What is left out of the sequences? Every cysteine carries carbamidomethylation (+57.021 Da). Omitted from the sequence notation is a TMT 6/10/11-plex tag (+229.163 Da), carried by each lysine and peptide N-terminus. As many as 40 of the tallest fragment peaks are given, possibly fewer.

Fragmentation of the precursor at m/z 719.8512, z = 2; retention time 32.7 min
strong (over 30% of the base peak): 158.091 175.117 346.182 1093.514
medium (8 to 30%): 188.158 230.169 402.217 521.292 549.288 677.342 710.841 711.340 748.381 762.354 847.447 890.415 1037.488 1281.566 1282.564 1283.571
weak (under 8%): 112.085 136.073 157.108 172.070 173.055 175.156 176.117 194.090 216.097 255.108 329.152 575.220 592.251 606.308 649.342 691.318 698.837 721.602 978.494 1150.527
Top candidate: GDFGAAVMDGNR
Certainty: 0.99
Modified residues: only the fixed ones | Elemental formula: C57[13C]4H96N17[15N]O20S | Calculated monoisotopic mass: 1437.6874 Da | Precursor mass error: +0.3 ppm | Matched intensity: 80% | Backbone bonds with an ion: 10 of 11 | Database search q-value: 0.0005 | Protein match: Uncharacterized protein (HaLaN_23662, A0A699ZSM4) | Location: 313-324 | Observed mass: 1437.688 Da
Marked peaks: 175.117 (y1) | 346.182 (y3) | 1093.514 (b9) | 158.091 (y1-NH3) | 230.169 (tag ion) | 677.342 (b5) | 748.381 (b6) | 847.447 (b7) | 402.217 (b2) | 711.340 (precursor-NH3++) | 710.841 (precursor-H2O++) | 1037.488 (y10) | 762.354 (y7) | 890.415 (y9) | 521.292 (a3) | 549.288 (b3) | 691.318 (y6) | 978.494 (b8) | 157.108 (y1-H2O) | 172.070 (internal GN) | 173.055 (internal DG) | 575.220 (y5-NH3) | 592.251 (y5) | 606.308 (b4) | 329.152 (y3-NH3) | 1150.527 (b10)

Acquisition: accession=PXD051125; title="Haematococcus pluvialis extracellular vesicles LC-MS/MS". Experimental condition: organism: Haematococcus pluvialis; material: extracellular vesicles from culture medium; treatment: high light (350 µmol/m2/s) and sodium acetate (45 mM) stress; extract: exosome protein extraction kit, tryptic peptides; method: TMT labelling, HPLC fractionation, LC-MS/MS. Proteolysis was carried out with trypsin.